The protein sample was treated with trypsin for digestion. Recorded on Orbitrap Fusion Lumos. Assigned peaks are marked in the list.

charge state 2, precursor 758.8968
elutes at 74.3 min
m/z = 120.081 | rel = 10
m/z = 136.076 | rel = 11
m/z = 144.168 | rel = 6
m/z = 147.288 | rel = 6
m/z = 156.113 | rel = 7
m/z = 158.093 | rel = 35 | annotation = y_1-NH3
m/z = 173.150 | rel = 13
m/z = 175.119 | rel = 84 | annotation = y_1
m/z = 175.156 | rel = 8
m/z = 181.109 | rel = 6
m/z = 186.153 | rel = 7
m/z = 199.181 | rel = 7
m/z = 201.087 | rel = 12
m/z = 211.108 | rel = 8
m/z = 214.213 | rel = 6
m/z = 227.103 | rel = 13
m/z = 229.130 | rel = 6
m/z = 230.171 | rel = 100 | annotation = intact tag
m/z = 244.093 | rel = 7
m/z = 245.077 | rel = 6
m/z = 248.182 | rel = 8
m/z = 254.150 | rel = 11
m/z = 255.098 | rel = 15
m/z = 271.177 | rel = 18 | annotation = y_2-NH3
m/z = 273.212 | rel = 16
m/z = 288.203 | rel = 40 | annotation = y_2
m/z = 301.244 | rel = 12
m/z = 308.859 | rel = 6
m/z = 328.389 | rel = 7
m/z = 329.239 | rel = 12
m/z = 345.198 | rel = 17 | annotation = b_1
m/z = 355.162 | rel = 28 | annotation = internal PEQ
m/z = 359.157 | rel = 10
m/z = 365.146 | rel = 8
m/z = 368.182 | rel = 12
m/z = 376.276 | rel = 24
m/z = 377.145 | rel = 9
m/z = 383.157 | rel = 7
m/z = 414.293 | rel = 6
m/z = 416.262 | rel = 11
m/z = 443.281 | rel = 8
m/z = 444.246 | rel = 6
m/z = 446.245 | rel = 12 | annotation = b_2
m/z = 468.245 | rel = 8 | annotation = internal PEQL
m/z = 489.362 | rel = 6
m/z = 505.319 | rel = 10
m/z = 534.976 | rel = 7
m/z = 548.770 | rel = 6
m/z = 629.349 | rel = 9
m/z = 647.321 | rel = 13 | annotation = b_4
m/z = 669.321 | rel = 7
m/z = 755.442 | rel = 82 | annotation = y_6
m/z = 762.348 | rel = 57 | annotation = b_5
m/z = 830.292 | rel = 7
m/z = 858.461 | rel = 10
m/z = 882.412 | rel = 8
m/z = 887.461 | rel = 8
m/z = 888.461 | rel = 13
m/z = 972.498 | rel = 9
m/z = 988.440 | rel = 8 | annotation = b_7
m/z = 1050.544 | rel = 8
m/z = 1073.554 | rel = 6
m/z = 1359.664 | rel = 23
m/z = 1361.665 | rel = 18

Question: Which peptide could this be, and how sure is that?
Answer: (+229.16)-DTSNDPEQLLR
Reliability: almost certain, 99%